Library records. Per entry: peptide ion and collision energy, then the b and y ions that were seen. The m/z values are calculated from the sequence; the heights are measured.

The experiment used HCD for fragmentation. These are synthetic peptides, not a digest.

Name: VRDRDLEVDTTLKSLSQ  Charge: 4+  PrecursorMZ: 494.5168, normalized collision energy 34
147.076 (35) (y1)
234.108 (14) (y2)
256.177 (2) (b2)
264.156 (1) (b4^2)
295.491 (1) (b7^3)
321.670 (21) (b5^2)
347.193 (1) (y3)
371.204 (6) (b3)
378.212 (2) (b6^2)
400.539 (1) (b10^3)
434.221 (3) (b11^3)
434.225 (3) (y4)
442.733 (28) (b7^2)
492.267 (16) (b8^2)
543.625 (16) (b14^3)
546.301 (3) (y10^2)
549.781 (100) (b9^2)
562.320 (14) (y5)
581.320 (5) (b15^3)
600.304 (22) (b10^2)
610.330 (4) (b16^3)
642.332 (20) (b5)
650.828 (33) (b11^2)
675.404 (9) (y6)
707.370 (31) (b12^2)
771.418 (10) (b13^2)
776.451 (2) (y7)
814.934 (4) (b14^2)
1098.554 (1) (b9)
1413.733 (1) (b12)

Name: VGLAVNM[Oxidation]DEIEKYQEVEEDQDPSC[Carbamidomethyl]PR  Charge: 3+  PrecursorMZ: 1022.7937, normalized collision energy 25
157.097 (3) (b2)
175.119 (2) (y1)
270.181 (20) (b3)
272.172 (21) (y2)
308.647 (1) (y5^2)
341.218 (36) (b4)
430.190 (1) (y7^2)
432.202 (6) (y3)
440.287 (17) (b5)
519.234 (3) (y4)
554.330 (4) (b6)
616.287 (100) (y5)
616.746 (1) (y10^2)
666.280 (4) (y11^2)
701.365 (2) (b7)
731.314 (22) (y6)
739.863 (3) (b13^2)
794.831 (1) (y13^2)
803.893 (7) (b14^2)
816.392 (3) (b8)
859.373 (19) (y7)
868.414 (17) (b15^2)
876.362 (3) (y14^2)
917.948 (10) (b16^2)
940.410 (9) (y15^2)
945.435 (5) (b9)
974.400 (26) (y8)
982.469 (9) (b17^2)
1004.931 (6) (y16^2)
1046.991 (5) (b18^2)
1058.519 (6) (b10)
1061.473 (4) (y17^2)
1103.442 (26) (y9)
1125.995 (5) (y18^2)
1168.534 (4) (b20^2)
1183.508 (8) (y19^2)
1187.561 (7) (b11)
1226.047 (11) (b21^2)
1232.485 (34) (y10)
1257.026 (8) (y20^2)
1314.047 (34) (y21^2)
1331.553 (18) (y11)
1363.581 (15) (y22^2)
1398.105 (2) (b24^2)
1399.100 (8) (y23^2)
1460.596 (9) (y12)
1478.720 (3) (b13)
1484.153 (2) (y25^2)
1588.654 (3) (y13)
1606.778 (2) (b14)
1735.821 (1) (b15)
1751.718 (2) (y14)

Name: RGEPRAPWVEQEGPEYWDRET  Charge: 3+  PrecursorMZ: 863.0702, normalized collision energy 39
120.066 (10) (y1)
298.667 (66) (b5^2)
343.172 (100) (b3)
405.209 (99) (y3)
475.751 (22) (b8^2)
520.236 (20) (y4)
525.286 (14) (b9^2)
548.241 (9) (y8^2)
589.807 (41) (b10^2)
653.836 (17) (b11^2)
706.315 (17) (y5)
718.357 (35) (b12^2)
746.868 (42) (b13^2)
859.916 (57) (b15^2)
869.379 (45) (y6)
941.448 (15) (b16^2)
998.421 (14) (y7)
1092.001 (15) (b18^2)
1095.474 (18) (y8)
1123.019 (22) (y18^2)
1152.496 (53) (y9)
1409.597 (14) (y11)
1538.639 (10) (y12)

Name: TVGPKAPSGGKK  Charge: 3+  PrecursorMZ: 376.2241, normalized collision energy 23
147.113 (11) (y1)
201.123 (15) (b2)
258.145 (2) (b3)
287.171 (3) (y6^2)
389.251 (3) (y4)
435.264 (6) (y9^2)
463.775 (100) (y10^2)
476.283 (2) (y5)
513.309 (6) (y11^2)
573.336 (6) (y6)
644.373 (3) (y7)
772.468 (1) (y8)

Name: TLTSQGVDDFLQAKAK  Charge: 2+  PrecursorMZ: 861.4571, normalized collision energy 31
147.113 (45) (y1)
215.139 (85) (b2)
218.150 (30) (y2)
316.187 (23) (b3)
346.245 (24) (y3)
417.282 (38) (y4)
545.341 (33) (y5)
658.425 (15) (y6)
660.351 (10) (y12^2)
703.867 (16) (y13^2)
754.391 (35) (y14^2)
805.493 (29) (y7)
920.520 (23) (y8)
1035.547 (67) (y9)
1134.615 (28) (y10)
1191.637 (100) (y11)
1319.695 (11) (y12)
1406.727 (33) (y13)
1507.775 (24) (y14)

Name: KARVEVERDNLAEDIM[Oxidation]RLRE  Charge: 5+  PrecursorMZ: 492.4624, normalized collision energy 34
148.060 (59) (y1)
200.139 (3) (b2)
287.177 (7) (y4^2)
304.162 (13) (y2)
399.883 (6) (b10^3)
417.237 (100) (y6^2)
417.246 (100) (y3)
437.577 (5) (b11^3)
461.256 (6) (b12^3)
474.750 (25) (y7^2)
504.271 (9) (b13^3)
539.271 (39) (y8^2)
542.299 (14) (b9^2)
574.790 (59) (y9^2)
592.628 (12) (y14^3)
599.320 (39) (b10^2)
625.651 (22) (y15^3)
631.332 (7) (y10^2)
655.862 (13) (b11^2)
668.665 (6) (y16^3)
681.353 (6) (b17^3)
688.354 (6) (y11^2)
691.381 (9) (b12^2)
755.902 (8) (b13^2)
813.416 (8) (b14^2)

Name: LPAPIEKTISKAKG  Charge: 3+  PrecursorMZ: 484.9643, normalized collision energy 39
204.134 (41) (y2)
211.144 (100) (b2)
275.171 (49) (y3)
282.181 (12) (b3)
302.195 (2) (y6^2)
352.719 (2) (y7^2)
379.234 (6) (b4)
403.266 (32) (y4)
416.766 (5) (y8^2)
481.287 (6) (y9^2)
490.298 (35) (y5)
537.830 (10) (y10^2)
586.356 (52) (y11^2)
603.382 (15) (y6)
621.874 (14) (y12^2)
670.401 (5) (y13^2)
704.430 (27) (y7)
832.525 (17) (y8)
961.568 (21) (y9)
1074.652 (8) (y10)
1171.704 (5) (y11)

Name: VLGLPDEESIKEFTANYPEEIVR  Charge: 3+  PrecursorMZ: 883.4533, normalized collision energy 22
175.119 (8) (y1)
213.160 (2) (b2)
270.181 (2) (b3)
274.187 (5) (y2)
371.708 (24) (y6^2)
383.265 (4) (b4)
387.271 (4) (y3)
453.240 (7) (y7^2)
510.261 (3) (y8^2)
516.314 (3) (y4)
545.780 (3) (y9^2)
596.304 (5) (y10^2)
645.357 (3) (y5)
655.846 (2) (b12^2)
669.838 (2) (y11^2)
729.380 (4) (b13^2)
742.409 (100) (y6)
779.904 (2) (b14^2)
798.407 (10) (y13^2)
815.422 (4) (b15^2)
853.430 (5) (b8)
854.949 (4) (y14^2)
872.444 (14) (b16^2)
898.465 (8) (y15^2)
905.473 (21) (y7)
940.462 (5) (b9)
953.975 (16) (b17^2)
962.986 (8) (y16^2)
1019.516 (23) (y8)
1053.546 (2) (b10)
1090.553 (12) (y9)
1191.600 (13) (y10)
1338.669 (3) (y11)
1467.711 (3) (y12)

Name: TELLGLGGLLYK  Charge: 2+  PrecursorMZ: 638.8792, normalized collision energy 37
147.113 (8) (y1)
231.098 (100) (b2)
310.176 (19) (y2)
344.182 (21) (b3)
423.260 (12) (y3)
536.344 (3) (y4)
593.366 (4) (y5)
650.387 (15) (y6)
763.471 (6) (y7)
820.493 (33) (y8)
933.577 (15) (y9)
1046.661 (8) (y10)

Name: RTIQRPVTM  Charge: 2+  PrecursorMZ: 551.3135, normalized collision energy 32
150.058 (42) (y1)
250.153 (14) (b4^2)
251.106 (97) (y2)
258.156 (5) (b2)
328.204 (77) (b5^2)
371.240 (23) (b3)
426.264 (25) (b7^2)
447.227 (35) (y4)
476.788 (56) (b8^2)
499.299 (44) (b4)
603.328 (16) (y5)
655.400 (18) (b5)
731.387 (30) (y6)
844.471 (54) (y7)
945.519 (100) (y8)

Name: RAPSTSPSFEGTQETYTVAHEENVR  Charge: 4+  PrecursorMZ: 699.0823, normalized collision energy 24
175.119 (4) (y1)
228.146 (4) (b2)
300.659 (1) (b6^2)
349.185 (3) (b7^2)
392.191 (4) (y6^2)
392.701 (5) (b8^2)
406.535 (1) (y10^3)
412.230 (3) (b4)
427.709 (2) (y7^2)
466.235 (6) (b9^2)
477.244 (2) (y8^2)
513.278 (13) (b5)
517.273 (2) (y4)
525.918 (4) (y13^3)
527.767 (4) (y9^2)
530.757 (13) (b10^2)
559.267 (4) (b11^2)
559.601 (3) (y14^3)
600.310 (92) (b6)
609.299 (10) (y10^2)
609.791 (9) (b12^2)
621.622 (3) (y16^3)
646.315 (5) (y5)
659.823 (25) (y11^2)
670.645 (11) (y17^3)
673.820 (2) (b13^2)
699.656 (23) (y18^3)
724.344 (39) (y12^2)
732.006 (53) (y19^3)
738.342 (3) (b14^2)
761.017 (4) (y20^3)
783.374 (9) (y6)
784.395 (40) (b8)
788.374 (25) (y13^2)
788.866 (20) (b15^2)
838.897 (21) (y14^2)
854.411 (13) (y7)
856.061 (2) (y23^3)
867.408 (100) (y15^2)
931.463 (17) (b9)
931.929 (36) (y16^2)
953.480 (3) (y8)
970.455 (1) (b18^2)
1005.464 (18) (y17^2)
1005.974 (18) (b19^2)
1048.980 (10) (y18^2)
1054.528 (4) (y9)
1060.506 (9) (b10)
1097.506 (10) (y19^2)
1117.527 (4) (b11)
1217.591 (2) (y10)
1218.575 (3) (b12)

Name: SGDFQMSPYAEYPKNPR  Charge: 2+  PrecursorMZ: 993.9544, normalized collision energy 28
145.061 (1) (b2)
175.119 (1) (y1)
260.088 (16) (b3)
272.172 (29) (y2)
386.215 (9) (y3)
407.156 (11) (b4)
514.310 (3) (y4)
535.215 (19) (b5)
611.362 (51) (y5)
617.814 (7) (y10^2)
661.330 (8) (y11^2)
666.255 (16) (b6)
726.851 (5) (y12^2)
753.287 (21) (b7)
774.426 (29) (y6)
790.880 (11) (y13^2)
864.414 (20) (y14^2)
903.468 (16) (y7)
921.928 (3) (y15^2)
974.505 (14) (y8)
1013.403 (3) (b9)
1084.440 (5) (b10)
1137.569 (6) (y9)
1213.483 (7) (b11)
1234.621 (100) (y10)
1321.654 (52) (y11)
1376.546 (5) (b12)
1452.694 (20) (y12)
1580.753 (2) (y13)
1715.737 (1) (b15)

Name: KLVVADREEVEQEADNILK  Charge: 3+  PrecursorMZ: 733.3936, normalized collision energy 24
147.113 (11) (y1)
242.186 (15) (b2)
260.197 (10) (y2)
341.255 (12) (b3)
373.281 (1) (y3)
440.323 (6) (b4)
456.269 (1) (b8^2)
465.748 (2) (y8^2)
487.324 (10) (y4)
511.360 (2) (b5)
520.790 (6) (b9^2)
530.269 (1) (y9^2)
570.325 (10) (b10^2)
602.351 (2) (y5)
626.387 (2) (b6)
634.846 (14) (b11^2)
673.388 (10) (y6)
698.875 (9) (b12^2)
763.396 (12) (b13^2)
786.897 (7) (y13^2)
798.915 (4) (b14^2)
802.430 (7) (y7)
844.410 (6) (y14^2)
856.429 (13) (b15^2)
879.929 (27) (y15^2)
913.450 (16) (b16^2)
929.463 (53) (y16^2)
969.992 (16) (b17^2)
978.997 (100) (y17^2)
1026.534 (9) (b18^2)
1035.539 (67) (y18^2)
1040.573 (3) (b9)
1059.532 (5) (y9)
1139.642 (2) (b10)
1158.600 (1) (y10)

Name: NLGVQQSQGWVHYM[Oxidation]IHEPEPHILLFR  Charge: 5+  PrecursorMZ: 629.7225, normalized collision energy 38
175.119 (44) (y1)
228.134 (100) (b2)
285.156 (46) (b3)
322.187 (20) (y2)
384.224 (9) (b4)
399.753 (29) (y6^2)
435.271 (21) (y3)
448.279 (69) (y7^2)
512.283 (6) (b5)
548.355 (61) (y4)
561.327 (20) (y9^2)
650.001 (14) (y15^3)
661.440 (65) (y5)
675.320 (6) (b17^3)
694.378 (12) (y11^2)
764.058 (5) (y18^3)
798.498 (18) (y6)
824.437 (8) (y13^2)
895.551 (55) (y7)
974.499 (6) (y15^2)
1012.476 (6) (b17^2)
1024.033 (5) (y16^2)
1024.594 (5) (y8)
1121.647 (81) (y9)
1250.689 (13) (y10)
1387.748 (10) (y11)